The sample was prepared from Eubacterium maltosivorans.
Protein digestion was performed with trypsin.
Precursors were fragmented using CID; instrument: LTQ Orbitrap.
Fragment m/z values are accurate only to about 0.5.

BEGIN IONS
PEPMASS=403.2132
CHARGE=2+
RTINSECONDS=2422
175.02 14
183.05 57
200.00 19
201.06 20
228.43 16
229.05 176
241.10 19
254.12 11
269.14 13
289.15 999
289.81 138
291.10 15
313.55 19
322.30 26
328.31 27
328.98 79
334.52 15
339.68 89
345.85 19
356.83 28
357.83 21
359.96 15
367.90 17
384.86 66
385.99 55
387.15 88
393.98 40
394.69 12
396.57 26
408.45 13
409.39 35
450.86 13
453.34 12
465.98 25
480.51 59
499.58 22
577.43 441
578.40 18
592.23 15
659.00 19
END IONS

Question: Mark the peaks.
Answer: b2 229.05; y5 2+ 289.15; y2 322.30; y3 409.39; y4 480.51; y5 577.43; y5 isotope 578.40

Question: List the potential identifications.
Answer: LDPASFR
Conf.: high

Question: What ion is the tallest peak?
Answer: Identity of m/z 289.15: y5 2+ - the last 5 residues (PASFR), charge 2+.